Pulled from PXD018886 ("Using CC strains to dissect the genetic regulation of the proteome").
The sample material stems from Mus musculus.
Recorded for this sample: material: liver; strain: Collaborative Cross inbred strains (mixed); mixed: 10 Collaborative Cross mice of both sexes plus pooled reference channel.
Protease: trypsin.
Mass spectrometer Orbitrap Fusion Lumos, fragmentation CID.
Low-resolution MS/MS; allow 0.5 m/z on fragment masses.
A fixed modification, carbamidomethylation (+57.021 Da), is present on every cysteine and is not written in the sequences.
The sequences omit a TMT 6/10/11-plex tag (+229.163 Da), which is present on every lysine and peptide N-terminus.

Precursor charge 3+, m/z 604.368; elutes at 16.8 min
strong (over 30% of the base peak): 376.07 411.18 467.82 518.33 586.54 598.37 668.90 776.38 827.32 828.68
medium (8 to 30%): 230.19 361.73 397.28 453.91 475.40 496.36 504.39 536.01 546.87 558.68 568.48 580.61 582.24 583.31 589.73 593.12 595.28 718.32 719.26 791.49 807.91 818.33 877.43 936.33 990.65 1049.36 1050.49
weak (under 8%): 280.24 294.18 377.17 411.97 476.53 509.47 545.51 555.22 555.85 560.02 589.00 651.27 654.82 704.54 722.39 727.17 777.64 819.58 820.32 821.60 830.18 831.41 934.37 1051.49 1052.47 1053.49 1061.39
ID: KYALTGDEVK [99%]
Chemical formula: C74[13C]12H142N15[15N]3O23 | Theoretical neutral mass: 1810.0809 Da | Matched intensity: 43% | Bonds covered: 7 of 9 | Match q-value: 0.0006 | Observed mass: 1810.082 Da | Peptide ends: one end was not made by the enzyme | Order taken from the database: K1-Y2, D7-E8
Fragment ions: 376.07 y1, 475.40 y2, 776.38 y5, 877.43 y6, 990.65 y7, 1061.39 y8, 821.60 b3, 411.18 b3^2+, 934.37 b4, 467.82 b4^2+, 518.33 b5^2+, 546.87 b6^2+, 668.90 b8^2+, 718.32 b9^2+, 595.28 b7-H2O^2+, 722.39 a2, 598.37 p-H2O^3+, 377.17 y1 iso1, 476.53 y2 iso1